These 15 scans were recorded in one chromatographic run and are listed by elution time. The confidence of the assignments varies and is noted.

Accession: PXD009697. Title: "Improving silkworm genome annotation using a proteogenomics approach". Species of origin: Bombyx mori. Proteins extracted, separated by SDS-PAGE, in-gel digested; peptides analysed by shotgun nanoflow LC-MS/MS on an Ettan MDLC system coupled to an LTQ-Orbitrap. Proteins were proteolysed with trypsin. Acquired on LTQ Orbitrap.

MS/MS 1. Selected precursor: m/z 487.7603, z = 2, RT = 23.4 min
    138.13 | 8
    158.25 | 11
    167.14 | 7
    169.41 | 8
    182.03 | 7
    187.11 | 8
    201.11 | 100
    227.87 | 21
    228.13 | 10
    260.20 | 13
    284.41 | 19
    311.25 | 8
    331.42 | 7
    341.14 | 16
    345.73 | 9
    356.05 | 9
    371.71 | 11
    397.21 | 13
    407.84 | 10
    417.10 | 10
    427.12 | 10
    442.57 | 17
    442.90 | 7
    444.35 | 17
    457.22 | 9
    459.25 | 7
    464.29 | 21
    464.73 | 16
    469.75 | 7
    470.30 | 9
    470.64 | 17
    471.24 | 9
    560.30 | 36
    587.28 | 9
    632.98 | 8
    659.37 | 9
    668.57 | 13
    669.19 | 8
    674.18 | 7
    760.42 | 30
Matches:
- N[+0.9840]VTVTTPGGK (prob. 0.90)
Fragment matches:
459.25	y5
560.30	y6
659.37	y7
760.42	y8
371.71	y8-H2O++
397.21	b4-H2O
187.11	a2

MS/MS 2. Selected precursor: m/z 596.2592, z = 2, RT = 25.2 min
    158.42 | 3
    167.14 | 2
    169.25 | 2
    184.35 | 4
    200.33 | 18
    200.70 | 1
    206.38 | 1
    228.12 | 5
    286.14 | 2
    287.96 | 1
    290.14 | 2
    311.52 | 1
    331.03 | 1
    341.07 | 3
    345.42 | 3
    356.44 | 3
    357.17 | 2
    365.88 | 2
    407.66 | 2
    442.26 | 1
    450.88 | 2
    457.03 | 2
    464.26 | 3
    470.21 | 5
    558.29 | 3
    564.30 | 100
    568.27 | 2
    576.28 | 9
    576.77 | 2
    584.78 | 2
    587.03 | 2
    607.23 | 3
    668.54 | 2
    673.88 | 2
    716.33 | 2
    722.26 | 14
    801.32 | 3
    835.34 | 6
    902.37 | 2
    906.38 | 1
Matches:
- LGDALDSDN[+0.9840]DR (prob. 0.80)
Fragment matches:
290.14	y2
607.23	y5
722.26	y6
835.34	y7
906.38	y8
286.14	b3
357.17	b4
902.37	b9

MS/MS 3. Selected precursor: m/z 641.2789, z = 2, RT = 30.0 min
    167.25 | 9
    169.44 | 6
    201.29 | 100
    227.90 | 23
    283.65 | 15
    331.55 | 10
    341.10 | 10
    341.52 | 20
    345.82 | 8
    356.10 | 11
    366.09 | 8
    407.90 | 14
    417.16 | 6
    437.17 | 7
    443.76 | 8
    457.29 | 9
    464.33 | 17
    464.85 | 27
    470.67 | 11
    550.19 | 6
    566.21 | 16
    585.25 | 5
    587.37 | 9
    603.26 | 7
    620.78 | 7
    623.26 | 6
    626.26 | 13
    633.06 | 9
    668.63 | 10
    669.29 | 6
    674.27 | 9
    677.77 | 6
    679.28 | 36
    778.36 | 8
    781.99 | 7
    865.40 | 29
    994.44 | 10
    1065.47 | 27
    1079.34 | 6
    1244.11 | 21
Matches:
- SEAQ[+0.9840]SVLEQ[+0.9840]C[+58.0055]K (prob. 0.90)
Fragment matches:
437.17	y3
566.21	y4
778.36	y6
865.40	y7
994.44	y8
1065.47	y9
417.16	b4
603.26	b6
585.25	b6-H2O

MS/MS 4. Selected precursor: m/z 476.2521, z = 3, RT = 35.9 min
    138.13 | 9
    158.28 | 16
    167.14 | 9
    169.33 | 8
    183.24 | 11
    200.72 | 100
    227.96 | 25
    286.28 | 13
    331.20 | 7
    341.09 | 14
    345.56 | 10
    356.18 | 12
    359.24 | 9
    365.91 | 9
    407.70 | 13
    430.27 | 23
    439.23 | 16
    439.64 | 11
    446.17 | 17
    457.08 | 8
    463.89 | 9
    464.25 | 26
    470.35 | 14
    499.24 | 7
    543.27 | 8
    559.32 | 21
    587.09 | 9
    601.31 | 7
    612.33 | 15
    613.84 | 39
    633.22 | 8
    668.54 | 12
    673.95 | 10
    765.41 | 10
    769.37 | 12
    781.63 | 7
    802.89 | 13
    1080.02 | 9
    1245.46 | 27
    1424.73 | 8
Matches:
- AEDKVPEVEAALR (prob. 0.99)
Fragment matches:
359.24	y3
430.27	y4
559.32	y5
613.84	y11++
543.27	b5
769.37	b7
499.24	b9++

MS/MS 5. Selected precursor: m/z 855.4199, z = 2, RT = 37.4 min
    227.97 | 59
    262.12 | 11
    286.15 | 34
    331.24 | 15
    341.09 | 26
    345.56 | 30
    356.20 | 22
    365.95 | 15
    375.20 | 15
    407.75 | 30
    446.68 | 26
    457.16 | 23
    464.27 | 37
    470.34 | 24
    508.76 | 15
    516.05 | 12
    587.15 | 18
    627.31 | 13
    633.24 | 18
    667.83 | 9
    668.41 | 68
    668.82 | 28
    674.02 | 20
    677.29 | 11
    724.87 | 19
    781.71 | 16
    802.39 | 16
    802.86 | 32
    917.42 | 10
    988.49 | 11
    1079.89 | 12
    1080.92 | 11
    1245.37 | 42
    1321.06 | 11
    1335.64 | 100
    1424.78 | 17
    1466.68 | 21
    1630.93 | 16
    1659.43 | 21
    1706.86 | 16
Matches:
- FNIPSYDTQ[+0.9840]SNVVPK (prob. 0.15)
- FNIPSYDTQSN[+0.9840]VVPK (prob. 0.15)
Too few site-determining ions to place the modification firmly.
Fragment matches under the best match:
988.49	y9
1335.64	y12
724.87	y13++
262.12	b2
375.20	b3
1466.68	b13

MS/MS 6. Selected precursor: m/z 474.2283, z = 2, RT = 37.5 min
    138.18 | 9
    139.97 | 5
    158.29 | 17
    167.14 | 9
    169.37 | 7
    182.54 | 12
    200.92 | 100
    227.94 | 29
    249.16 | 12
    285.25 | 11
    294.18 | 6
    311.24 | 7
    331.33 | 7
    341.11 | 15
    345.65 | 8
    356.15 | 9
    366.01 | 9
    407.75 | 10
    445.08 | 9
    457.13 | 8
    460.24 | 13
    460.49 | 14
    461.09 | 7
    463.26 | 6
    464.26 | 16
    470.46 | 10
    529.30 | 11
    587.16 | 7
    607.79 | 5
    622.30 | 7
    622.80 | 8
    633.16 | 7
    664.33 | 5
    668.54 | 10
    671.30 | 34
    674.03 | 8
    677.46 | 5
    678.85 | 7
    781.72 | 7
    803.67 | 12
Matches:
- LYN[+0.9840]FDFK (prob. 0.30)
Fragment matches:
294.18	y2
671.30	y5
249.16	a2

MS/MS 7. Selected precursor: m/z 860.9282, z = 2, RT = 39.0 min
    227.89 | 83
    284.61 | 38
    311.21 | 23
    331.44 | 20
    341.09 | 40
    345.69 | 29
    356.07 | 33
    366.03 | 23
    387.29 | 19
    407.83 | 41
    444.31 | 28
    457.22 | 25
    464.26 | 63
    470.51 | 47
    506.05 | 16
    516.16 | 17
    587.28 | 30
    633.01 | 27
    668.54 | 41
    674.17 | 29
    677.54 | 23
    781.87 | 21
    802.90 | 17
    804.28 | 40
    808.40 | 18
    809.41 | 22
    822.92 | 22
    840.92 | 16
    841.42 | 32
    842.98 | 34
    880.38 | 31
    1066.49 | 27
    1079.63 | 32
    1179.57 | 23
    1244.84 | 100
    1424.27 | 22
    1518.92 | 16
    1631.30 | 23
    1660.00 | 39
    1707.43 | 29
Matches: unknown

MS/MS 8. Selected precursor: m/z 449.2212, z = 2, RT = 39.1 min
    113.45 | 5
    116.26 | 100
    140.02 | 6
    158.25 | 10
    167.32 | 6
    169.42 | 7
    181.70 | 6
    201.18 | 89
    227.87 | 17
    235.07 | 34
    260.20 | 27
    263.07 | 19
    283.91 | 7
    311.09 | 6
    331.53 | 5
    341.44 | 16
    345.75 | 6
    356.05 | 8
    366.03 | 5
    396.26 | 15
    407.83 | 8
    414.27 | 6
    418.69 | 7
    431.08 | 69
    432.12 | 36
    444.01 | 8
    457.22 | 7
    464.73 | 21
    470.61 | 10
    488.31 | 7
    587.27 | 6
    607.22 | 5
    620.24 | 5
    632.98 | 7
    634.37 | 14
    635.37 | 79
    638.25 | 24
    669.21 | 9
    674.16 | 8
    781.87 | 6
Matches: unidentified

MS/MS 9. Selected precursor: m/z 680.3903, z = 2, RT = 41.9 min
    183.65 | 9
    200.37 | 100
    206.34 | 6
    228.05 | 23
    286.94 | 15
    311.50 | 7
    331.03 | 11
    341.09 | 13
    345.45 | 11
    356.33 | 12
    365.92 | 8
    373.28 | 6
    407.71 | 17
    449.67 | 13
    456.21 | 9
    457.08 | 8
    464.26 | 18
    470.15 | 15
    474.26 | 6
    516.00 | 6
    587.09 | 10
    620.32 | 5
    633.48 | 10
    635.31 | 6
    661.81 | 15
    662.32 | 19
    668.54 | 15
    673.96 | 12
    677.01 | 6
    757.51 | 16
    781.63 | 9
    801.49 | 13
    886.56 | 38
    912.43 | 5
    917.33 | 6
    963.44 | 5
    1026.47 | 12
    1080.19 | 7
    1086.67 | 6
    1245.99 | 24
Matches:
- TGDSIEASILILK (prob. 0.75)
Fragment matches:
373.28	y3
757.51	y7
886.56	y8
1086.67	y10
456.21	b5-H2O

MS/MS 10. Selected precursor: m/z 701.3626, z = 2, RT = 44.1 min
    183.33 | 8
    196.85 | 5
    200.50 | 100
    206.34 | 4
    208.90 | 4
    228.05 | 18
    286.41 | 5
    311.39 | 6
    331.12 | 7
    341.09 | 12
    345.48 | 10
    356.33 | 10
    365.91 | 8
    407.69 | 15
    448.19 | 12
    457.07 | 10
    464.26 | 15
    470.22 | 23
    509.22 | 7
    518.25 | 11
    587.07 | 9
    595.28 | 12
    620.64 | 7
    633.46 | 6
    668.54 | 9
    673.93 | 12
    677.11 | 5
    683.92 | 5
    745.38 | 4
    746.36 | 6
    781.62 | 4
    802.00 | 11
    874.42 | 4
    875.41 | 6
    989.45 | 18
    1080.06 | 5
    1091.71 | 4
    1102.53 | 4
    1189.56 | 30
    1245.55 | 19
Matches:
- LVSLNEN[+0.9840]LDIDR (prob. 0.90)
Fragment matches:
518.25	y4
746.36	y6
875.41	y7
989.45	y8
1102.53	y9
1189.56	y10
595.28	y10++

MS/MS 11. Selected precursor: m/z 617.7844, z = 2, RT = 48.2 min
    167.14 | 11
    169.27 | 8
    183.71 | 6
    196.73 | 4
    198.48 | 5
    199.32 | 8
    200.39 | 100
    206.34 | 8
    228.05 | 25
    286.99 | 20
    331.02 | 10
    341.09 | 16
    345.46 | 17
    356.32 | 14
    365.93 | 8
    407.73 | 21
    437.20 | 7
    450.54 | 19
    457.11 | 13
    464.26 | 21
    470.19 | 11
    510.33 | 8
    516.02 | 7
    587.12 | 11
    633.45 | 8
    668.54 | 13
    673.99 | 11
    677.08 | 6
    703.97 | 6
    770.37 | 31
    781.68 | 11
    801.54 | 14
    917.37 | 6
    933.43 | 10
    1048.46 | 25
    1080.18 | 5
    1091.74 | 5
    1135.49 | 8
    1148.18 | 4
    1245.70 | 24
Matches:
- VSDYFEQ[+0.9840]FAK (prob. 0.85)
Fragment matches:
770.37	y6
933.43	y7
1048.46	y8
1135.49	y9

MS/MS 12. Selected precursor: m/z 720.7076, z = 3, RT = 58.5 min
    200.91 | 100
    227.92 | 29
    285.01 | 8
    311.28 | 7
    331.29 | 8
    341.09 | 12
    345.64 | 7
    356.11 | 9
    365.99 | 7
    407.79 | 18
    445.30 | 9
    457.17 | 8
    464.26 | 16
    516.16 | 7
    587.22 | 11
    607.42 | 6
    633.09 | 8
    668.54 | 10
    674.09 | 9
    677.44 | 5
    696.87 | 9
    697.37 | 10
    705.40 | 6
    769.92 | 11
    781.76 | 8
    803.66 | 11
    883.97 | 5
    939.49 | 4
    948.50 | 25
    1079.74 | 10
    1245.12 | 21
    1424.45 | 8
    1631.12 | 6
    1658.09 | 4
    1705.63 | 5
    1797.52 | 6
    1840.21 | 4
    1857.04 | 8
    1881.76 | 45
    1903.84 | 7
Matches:
- YTEDLELDDAVHTAILTLK (prob. 0.60)
Fragment matches:
705.40	y13++
769.92	y14++
883.97	y16++
948.50	y17++
939.49	y17-H2O++

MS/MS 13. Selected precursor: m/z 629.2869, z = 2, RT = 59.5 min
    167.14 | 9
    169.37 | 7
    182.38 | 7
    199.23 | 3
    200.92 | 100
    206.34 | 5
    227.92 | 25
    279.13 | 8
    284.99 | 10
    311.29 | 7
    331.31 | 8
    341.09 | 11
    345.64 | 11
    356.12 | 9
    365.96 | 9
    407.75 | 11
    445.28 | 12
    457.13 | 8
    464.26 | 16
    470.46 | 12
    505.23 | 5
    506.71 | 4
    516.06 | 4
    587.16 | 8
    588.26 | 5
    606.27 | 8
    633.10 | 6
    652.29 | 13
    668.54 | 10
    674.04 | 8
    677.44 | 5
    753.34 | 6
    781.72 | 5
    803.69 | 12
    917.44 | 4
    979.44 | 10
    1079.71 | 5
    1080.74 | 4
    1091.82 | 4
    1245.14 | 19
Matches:
- EVTFEFPEPY (prob. 0.60)
Fragment matches:
279.13	y2
505.23	y4
652.29	y5
606.27	b5
753.34	b6
979.44	b8
588.26	b5-H2O

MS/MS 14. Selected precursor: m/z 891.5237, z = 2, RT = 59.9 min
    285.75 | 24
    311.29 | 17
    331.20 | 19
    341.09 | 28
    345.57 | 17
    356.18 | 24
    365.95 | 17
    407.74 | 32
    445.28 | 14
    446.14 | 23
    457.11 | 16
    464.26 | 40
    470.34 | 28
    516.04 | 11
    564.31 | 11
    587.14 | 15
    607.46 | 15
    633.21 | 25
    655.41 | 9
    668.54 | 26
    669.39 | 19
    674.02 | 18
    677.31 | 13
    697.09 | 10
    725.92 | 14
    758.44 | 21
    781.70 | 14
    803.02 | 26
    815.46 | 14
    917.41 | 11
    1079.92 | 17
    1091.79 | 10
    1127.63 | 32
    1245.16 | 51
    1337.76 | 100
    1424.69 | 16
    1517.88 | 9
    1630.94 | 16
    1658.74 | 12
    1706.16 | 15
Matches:
- ALFIPLPGVTADDIIVK (prob. 0.60)
Fragment matches:
1127.63	y11
564.31	y11++
1337.76	y13
669.39	y13++
725.92	y14++
445.28	b4
655.41	b6

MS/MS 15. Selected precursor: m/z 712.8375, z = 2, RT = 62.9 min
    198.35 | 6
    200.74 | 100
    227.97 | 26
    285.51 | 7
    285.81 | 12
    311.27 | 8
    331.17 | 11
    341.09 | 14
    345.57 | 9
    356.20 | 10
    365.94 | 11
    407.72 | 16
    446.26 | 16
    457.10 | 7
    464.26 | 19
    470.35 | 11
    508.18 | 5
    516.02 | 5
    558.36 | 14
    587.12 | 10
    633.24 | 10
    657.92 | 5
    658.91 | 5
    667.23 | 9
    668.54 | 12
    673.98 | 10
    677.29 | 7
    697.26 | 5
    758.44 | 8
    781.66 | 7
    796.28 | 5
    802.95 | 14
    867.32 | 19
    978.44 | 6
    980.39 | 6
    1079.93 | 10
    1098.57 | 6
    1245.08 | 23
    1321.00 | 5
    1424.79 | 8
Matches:
- IALFIAEGGPEC[+58.0055]F (prob. 0.85)
Fragment matches:
667.23	y6
796.28	y7
867.32	y8
980.39	y9
558.36	b5
758.44	b7
1098.57	b11